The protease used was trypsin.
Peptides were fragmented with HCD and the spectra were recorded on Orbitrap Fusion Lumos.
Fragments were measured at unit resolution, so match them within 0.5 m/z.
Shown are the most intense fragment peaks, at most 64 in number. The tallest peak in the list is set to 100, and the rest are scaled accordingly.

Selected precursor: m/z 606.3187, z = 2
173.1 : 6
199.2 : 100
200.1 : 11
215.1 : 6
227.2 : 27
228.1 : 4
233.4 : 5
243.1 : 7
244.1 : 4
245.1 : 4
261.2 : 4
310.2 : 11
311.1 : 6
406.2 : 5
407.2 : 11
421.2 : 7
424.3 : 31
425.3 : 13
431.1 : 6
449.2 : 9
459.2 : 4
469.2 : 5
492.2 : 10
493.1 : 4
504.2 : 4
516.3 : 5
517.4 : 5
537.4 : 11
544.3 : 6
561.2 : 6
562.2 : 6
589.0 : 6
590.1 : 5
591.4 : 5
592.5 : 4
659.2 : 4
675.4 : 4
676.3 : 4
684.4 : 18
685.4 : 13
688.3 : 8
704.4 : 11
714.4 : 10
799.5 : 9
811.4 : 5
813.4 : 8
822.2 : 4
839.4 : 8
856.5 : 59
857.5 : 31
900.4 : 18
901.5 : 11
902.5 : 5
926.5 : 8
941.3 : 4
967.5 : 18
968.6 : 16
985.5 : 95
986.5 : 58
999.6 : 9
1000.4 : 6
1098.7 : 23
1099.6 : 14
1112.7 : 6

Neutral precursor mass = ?
The m/z less the proton mass (1.00728), all multiplied by 2, is 1210.623 Da.

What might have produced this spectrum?
1) LLEGDFINYK 99%

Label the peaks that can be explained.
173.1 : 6 [?]
199.2 : 100 [a2]
200.1 : 11 [?]
215.1 : 6 [?]
227.2 : 27 [b2]
228.1 : 4 [?]
233.4 : 5 [?]
243.1 : 7 [?]
244.1 : 4 [?]
245.1 : 4 [?]
261.2 : 4 [?]
310.2 : 11 [y2]
311.1 : 6 [?]
406.2 : 5 [y3-H2O]
407.2 : 11 [y3-NH3]
421.2 : 7 [?]
424.3 : 31 [y3]
425.3 : 13 [y3 M+1]
431.1 : 6 [?]
449.2 : 9 [?]
459.2 : 4 [?]
469.2 : 5 [?]
492.2 : 10 [?]
493.1 : 4 [?]
504.2 : 4 [?]
516.3 : 5 [?]
517.4 : 5 [?]
537.4 : 11 [y4]
544.3 : 6 [?]
561.2 : 6 [?]
562.2 : 6 [?]
589.0 : 6 [?]
590.1 : 5 [?]
591.4 : 5 [?]
592.5 : 4 [?]
659.2 : 4 [?]
675.4 : 4 [b6]
676.3 : 4 [?]
684.4 : 18 [y5]
685.4 : 13 [?]
688.3 : 8 [?]
704.4 : 11 [?]
714.4 : 10 [?]
799.5 : 9 [y6]
811.4 : 5 [?]
813.4 : 8 [?]
822.2 : 4 [?]
839.4 : 8 [y7-NH3]
856.5 : 59 [y7]
857.5 : 31 [y7 M+1]
900.4 : 18 [?]
901.5 : 11 [?]
902.5 : 5 [b8]
926.5 : 8 [?]
941.3 : 4 [?]
967.5 : 18 [y8-H2O]
968.6 : 16 [?]
985.5 : 95 [y8]
986.5 : 58 [y8 M+1]
999.6 : 9 [?]
1000.4 : 6 [?]
1098.7 : 23 [y9]
1099.6 : 14 [y9 M+1]
1112.7 : 6 [?]

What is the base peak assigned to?
m/z 199.2 corresponds to a2, i.e. the first 2 residues (LL), charge 1+, minus CO.

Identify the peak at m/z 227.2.
That's b2 at m/z 227.2, in other words the first 2 residues (LL), charge 1+.

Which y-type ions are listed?
y2, y3, y4, y5, y6, y7, y8 and y9.

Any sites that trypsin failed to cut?
No missed sites.